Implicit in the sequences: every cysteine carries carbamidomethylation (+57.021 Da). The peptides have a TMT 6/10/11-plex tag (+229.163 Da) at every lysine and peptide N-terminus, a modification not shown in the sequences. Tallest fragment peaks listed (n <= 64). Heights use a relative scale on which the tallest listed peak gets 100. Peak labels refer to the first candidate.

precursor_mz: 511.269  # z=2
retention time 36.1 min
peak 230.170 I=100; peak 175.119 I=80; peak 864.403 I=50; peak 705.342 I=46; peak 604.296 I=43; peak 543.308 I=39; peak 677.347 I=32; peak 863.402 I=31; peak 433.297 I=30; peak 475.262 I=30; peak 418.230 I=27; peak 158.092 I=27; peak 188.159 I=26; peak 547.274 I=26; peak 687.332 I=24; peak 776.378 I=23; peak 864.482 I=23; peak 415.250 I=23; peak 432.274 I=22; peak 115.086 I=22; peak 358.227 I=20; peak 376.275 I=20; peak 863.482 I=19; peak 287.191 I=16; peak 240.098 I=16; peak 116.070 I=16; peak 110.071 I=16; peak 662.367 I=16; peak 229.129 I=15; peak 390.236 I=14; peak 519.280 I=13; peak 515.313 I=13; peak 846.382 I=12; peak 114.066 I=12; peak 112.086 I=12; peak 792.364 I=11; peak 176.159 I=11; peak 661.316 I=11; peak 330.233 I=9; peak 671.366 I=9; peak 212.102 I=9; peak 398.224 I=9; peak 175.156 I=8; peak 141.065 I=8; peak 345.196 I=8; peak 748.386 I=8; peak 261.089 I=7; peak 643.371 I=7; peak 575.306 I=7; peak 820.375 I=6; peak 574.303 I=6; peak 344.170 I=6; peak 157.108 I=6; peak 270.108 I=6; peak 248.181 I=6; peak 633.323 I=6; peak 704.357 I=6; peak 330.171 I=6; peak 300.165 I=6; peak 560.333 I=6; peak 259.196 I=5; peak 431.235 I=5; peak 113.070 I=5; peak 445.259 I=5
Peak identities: 175.12 -> y1 +R, 475.26 -> y5, 287.19 -> b1 +G, 418.23 -> b2 +M, 547.27 -> b3 +E, 604.30 -> b4 +G, 705.34 -> b5 +T, 776.38 -> b6 +A, 157.11 -> y1-H2O, 158.09 -> y1-NH3, 229.13 -> y2-NH3, 300.17 -> y3-NH3, 687.33 -> b5-H2O, 259.20 -> a1, 390.24 -> a2, 519.28 -> a3, 677.35 -> a5, 748.39 -> a6, 112.09 -> immonium R-NH3, 230.17 -> cleaved tag
ID: GMEGTAAR (confidence 99%)
Molecular formula: C38[13C]4H73N12[15N]O14S; Calculated monoisotopic mass: 1020.5225 Da; Matched intensity: 48%; Bond coverage: 7 of 7; Taxon: Homo sapiens; Observed mass: 1020.523 Da

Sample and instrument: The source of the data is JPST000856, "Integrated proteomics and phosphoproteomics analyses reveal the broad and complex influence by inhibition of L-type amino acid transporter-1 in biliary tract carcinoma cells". The specimen is from Homo sapiens. Recorded for this sample: strain: KKU-213; material: biliary tract cancer cells; extract: whole proteome. The digesting enzyme was trypsin. The measurements were made on Q Exactive.